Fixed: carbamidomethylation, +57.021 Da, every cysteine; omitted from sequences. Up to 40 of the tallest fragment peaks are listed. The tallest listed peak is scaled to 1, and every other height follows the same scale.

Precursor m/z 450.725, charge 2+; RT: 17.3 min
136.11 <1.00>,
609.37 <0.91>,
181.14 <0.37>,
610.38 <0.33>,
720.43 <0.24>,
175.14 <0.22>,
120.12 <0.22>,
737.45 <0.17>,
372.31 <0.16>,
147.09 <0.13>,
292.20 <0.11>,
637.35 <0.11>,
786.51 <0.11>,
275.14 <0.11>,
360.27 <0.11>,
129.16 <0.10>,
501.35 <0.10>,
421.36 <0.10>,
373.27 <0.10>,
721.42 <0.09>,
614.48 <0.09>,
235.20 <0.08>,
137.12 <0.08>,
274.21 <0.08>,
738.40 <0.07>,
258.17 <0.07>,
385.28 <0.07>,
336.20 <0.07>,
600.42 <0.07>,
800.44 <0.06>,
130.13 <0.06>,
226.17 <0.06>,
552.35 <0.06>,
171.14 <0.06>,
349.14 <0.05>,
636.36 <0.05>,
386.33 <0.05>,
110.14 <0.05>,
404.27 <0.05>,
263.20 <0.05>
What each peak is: 120.12: imm. F, 175.14: y1, 275.14: b2-NH3, 292.20: b2, 349.14: b3, 404.27: y3-NH3, 421.36: y3, 552.35: y4, 609.37: y5, 610.38: y5 13C, 720.43: y6-NH3, 721.42: y6-NH3 13C, 737.45: y6, 738.40: y6 13C
Candidate peptides:
1. YQGMFVR: very strong
Mods: none | Monoisotopic mass: 899.4324 Da | Matched intensity: 45% | From protein: Isoleucine--tRNA ligase (Nmar_1120, A9A4N8) | Position in protein: 363-369

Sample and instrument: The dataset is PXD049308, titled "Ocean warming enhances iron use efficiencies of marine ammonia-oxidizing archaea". The sample under study is from Nitrosopumilus maritimus SCM1. The sample: strain: SCM1; material: whole cells; medium: trace metal clean medium with 1 mM ammonia. enzyme=trypsin. MS used: Orbitrap Fusion. Fragment masses are of low resolution, good to about 0.5 m/z.